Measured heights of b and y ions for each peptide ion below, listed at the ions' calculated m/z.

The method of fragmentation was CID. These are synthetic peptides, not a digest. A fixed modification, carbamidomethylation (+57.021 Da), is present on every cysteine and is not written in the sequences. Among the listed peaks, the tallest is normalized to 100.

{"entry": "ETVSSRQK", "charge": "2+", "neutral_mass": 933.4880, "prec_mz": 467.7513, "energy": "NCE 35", "ions": [[147.113, 13.38, "y1+"], [231.098, 10.97, "b2+"], [259.656, 4.88, "y4++"], [275.171, 10.11, "y2+"], [303.172, 26.98, "y5++"], [330.166, 9.66, "b3+"], [352.706, 73.34, "y6++"], [394.698, 10.88, "b7++"], [403.230, 72.22, "y7++"], [417.198, 26.51, "b4+"], [431.272, 38.38, "y3+"], [504.230, 5.45, "b5+"], [518.305, 38.87, "y4+"], [605.337, 100.00, "y5+"], [660.331, 22.49, "b6+"], [704.405, 49.22, "y6+"], [788.390, 37.06, "b7+"], [805.453, 13.32, "y7+"]]}

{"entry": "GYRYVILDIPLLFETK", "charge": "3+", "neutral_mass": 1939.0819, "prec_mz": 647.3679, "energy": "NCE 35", "ions": [[189.100, 0.12, "b3++"], [189.105, 0.12, "y3++"], [221.092, 0.04, "b2+"], [248.160, 2.62, "y2+"], [262.639, 0.05, "y4++"], [270.632, 0.03, "b4++"], [320.166, 0.20, "b5++"], [375.723, 0.12, "y6++"], [377.193, 5.39, "b3+"], [377.203, 5.39, "y3+"], [424.250, 64.99, "y7++"], [433.250, 5.22, "b7++"], [480.792, 5.04, "y8++"], [490.764, 27.42, "b8++"], [524.271, 14.71, "y4+"], [538.305, 5.89, "y9++"], [547.306, 60.50, "b9++"], [594.847, 4.84, "y10++"], [595.832, 4.38, "b10++"], [637.356, 6.89, "y5+"], [639.325, 2.83, "b5+"], [651.389, 0.07, "y11++"], [652.374, 3.91, "b11++"], [700.924, 0.52, "y12++"], [708.916, 19.23, "b12++"], [750.440, 4.85, "y6+"], [752.409, 7.67, "b6+"], [782.450, 8.12, "b13++"], [782.455, 8.12, "y13++"], [846.972, 2.08, "b14++"], [847.492, 100.00, "y7+"], [860.506, 0.37, "y14++"], [865.493, 3.75, "b7+"], [897.495, 4.49, "b15++"], [960.576, 2.64, "y8+"], [980.520, 22.68, "b8+"], [1075.603, 6.56, "y9+"], [1093.604, 21.80, "b9+"], [1188.688, 1.29, "y10+"], [1190.657, 0.50, "b10+"], [1301.771, 0.08, "y11+"], [1303.741, 0.31, "b11+"], [1416.825, 0.02, "b12+"]]}

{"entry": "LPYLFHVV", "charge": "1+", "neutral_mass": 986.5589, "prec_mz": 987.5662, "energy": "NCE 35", "ions": [[354.214, 4.23, "y3+"], [374.207, 1.92, "b3+"], [487.292, 1.11, "b4+"], [501.282, 3.79, "y4+"], [614.366, 7.33, "y5+"], [634.360, 3.81, "b5+"], [771.419, 31.74, "b6+"], [777.429, 5.68, "y6+"], [870.487, 100.00, "b7+"], [874.482, 1.96, "y7+"]]}

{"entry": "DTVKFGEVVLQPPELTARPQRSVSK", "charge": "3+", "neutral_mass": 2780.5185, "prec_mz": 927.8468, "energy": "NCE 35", "ions": [[296.160, 0.05, "b5++"], [316.150, 0.86, "b3+"], [333.213, 0.08, "y3+"], [389.193, 0.13, "b7++"], [401.233, 0.19, "y7++"], [420.245, 0.35, "y4+"], [444.245, 2.19, "b4+"], [479.283, 0.09, "y8++"], [488.261, 0.30, "b9++"], [565.325, 0.41, "y10++"], [576.346, 0.49, "y5+"], [591.314, 7.54, "b5+"], [608.832, 0.39, "b11++"], [621.867, 4.25, "y11++"], [648.335, 1.38, "b6+"], [657.359, 0.26, "b12++"], [686.389, 1.04, "y12++"], [704.405, 0.44, "y6+"], [734.915, 1.82, "y13++"], [770.406, 0.69, "b14++"], [777.378, 3.06, "b7+"], [783.442, 41.36, "y14++"], [801.458, 1.60, "y7+"], [847.471, 17.81, "y15++"], [876.446, 4.17, "b8+"], [877.472, 1.94, "b16++"], [904.013, 20.87, "y16++"], [912.991, 2.75, "b17++"], [953.547, 35.64, "y17++"], [957.559, 1.63, "y8+"], [975.515, 3.71, "b9+"], [991.041, 0.98, "b18++"], [1003.081, 32.89, "y18++"], [1028.596, 0.93, "y9+"], [1039.568, 1.02, "b19++"], [1067.603, 13.28, "y19++"], [1088.599, 4.39, "b10+"], [1096.113, 88.09, "y20++"], [1103.597, 0.55, "b20++"], [1129.644, 0.60, "y10+"], [1169.647, 100.00, "y21++"], [1181.647, 1.66, "b21++"], [1216.657, 10.01, "b11+"], [1225.164, 1.70, "b22++"], [1233.695, 12.61, "y22++"], [1242.728, 0.76, "y11+"], [1274.698, 0.51, "b23++"], [1283.229, 0.79, "y23++"], [1313.710, 0.37, "b12+"], [1318.214, 0.62, "b24++"], [1333.753, 0.40, "y24++"], [1371.770, 0.27, "y12+"], [1410.763, 0.16, "b13+"], [1468.823, 0.28, "y13+"], [1539.805, 0.47, "b14+"], [1565.876, 0.60, "y14+"], [1652.889, 0.09, "b15+"], [1693.934, 0.06, "y15+"], [1807.018, 0.05, "y16+"]]}

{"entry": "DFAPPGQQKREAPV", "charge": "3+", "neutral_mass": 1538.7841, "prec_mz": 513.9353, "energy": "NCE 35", "ions": [[215.139, 0.63, "y2+"], [263.103, 30.96, "b2+"], [286.164, 0.13, "y5++"], [286.176, 0.13, "y3+"], [334.140, 21.24, "b3+"], [350.211, 0.14, "y6++"], [414.240, 0.57, "y7++"], [415.219, 0.35, "y4+"], [431.193, 0.85, "b4+"], [478.270, 1.02, "y8++"], [485.243, 0.54, "b9++"], [506.780, 0.19, "y9++"], [528.245, 0.21, "b5+"], [555.307, 3.58, "y10++"], [571.320, 0.18, "y5+"], [585.267, 0.27, "b6+"], [627.815, 0.60, "b11++"], [639.352, 100.00, "y12++"], [663.333, 1.46, "b12++"], [699.415, 0.21, "y6+"], [711.860, 2.51, "b13++"], [712.886, 1.26, "y13++"], [713.325, 1.26, "b7+"], [827.473, 0.07, "y7+"], [841.384, 0.20, "b8+"], [955.532, 0.04, "y8+"], [1012.553, 0.02, "y9+"], [1109.606, 0.01, "y10+"]]}

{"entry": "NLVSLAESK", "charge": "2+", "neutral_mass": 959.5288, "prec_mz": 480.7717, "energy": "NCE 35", "ions": [[147.113, 0.24, "y1+"], [228.134, 32.74, "b2+"], [234.145, 2.53, "y2+"], [327.203, 33.13, "b3+"], [363.187, 4.52, "y3+"], [367.208, 0.63, "y7++"], [414.235, 2.71, "b4+"], [423.750, 2.60, "y8++"], [434.225, 6.19, "y4+"], [527.319, 1.25, "b5+"], [547.309, 4.43, "y5+"], [598.356, 2.85, "b6+"], [634.341, 60.16, "y6+"], [727.398, 2.01, "b7+"], [733.409, 100.00, "y7+"], [814.430, 0.66, "b8+"], [846.493, 0.31, "y8+"]]}